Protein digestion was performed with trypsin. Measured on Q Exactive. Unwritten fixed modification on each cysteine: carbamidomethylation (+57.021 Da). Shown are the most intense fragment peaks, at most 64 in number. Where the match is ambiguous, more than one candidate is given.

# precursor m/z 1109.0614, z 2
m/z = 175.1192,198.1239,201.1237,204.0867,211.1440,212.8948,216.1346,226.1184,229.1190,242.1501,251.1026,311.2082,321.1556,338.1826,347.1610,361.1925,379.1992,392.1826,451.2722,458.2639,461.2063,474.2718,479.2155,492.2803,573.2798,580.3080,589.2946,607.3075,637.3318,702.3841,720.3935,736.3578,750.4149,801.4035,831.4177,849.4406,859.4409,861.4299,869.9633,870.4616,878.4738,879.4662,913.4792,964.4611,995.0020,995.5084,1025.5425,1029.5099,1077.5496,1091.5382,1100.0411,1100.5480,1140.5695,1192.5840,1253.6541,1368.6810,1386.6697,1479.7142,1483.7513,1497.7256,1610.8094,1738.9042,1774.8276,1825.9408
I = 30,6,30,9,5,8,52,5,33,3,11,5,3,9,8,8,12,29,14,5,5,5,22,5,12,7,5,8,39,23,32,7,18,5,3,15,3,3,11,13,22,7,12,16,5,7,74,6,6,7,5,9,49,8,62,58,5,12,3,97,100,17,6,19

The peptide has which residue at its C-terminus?
R = arginine.

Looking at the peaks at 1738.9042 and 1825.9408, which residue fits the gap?
The gap is 87.0366, which matches serine (S), residue mass 87.0320.

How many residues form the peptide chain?
A total of 18 residues.

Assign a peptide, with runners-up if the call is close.
DLYSKLEDLDFQIGELYR
Posterior probability: 99%

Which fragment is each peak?
1610.8094 -> y13 | 1497.7256 -> y12 | 1025.5425 -> y8 | 1253.6541 -> y10 | 1368.6810 -> y11 | 216.1346 -> int(SK) | 1140.5695 -> y9 | 637.3318 -> y5 | 229.1190 -> b2 | 720.3935 -> b6 | 201.1237 -> a2 | 175.1192 -> y1 | 392.1826 -> b3 | 702.3841 -> b6-H2O | 479.2155 -> b4 | 878.4738 -> y7 | 1825.9408 -> y15 | 750.4149 -> y6 | 1738.9042 -> y14 | 964.4611 -> b8 | 849.4406 -> b7 | 451.2722 -> y3 | 870.4616 -> y14²⁺ M+1 | 913.4792 -> y15²⁺ | 1479.7142 -> y12-H2O | 379.1992 -> int(YSK) | 869.9633 -> y14²⁺ | 251.1026 -> int(YS) | 338.1826 -> y2 | 1100.5480 -> precursor-NH3²⁺ | 607.3075 -> b5 | 1192.5840 -> b10 | 995.5084 -> y16²⁺ M+1 | 580.3080 -> y4 | 1077.5496 -> b9 | 198.1239 -> int(SK-H2O) | 492.2803 -> int(LYSK) | 589.2946 -> b5-H2O | 458.2639 -> int(SKLE) | 995.0020 -> y16²⁺ | 461.2063 -> b4-H2O | 321.1556 -> y2-NH3 | 242.1501 -> int(QI)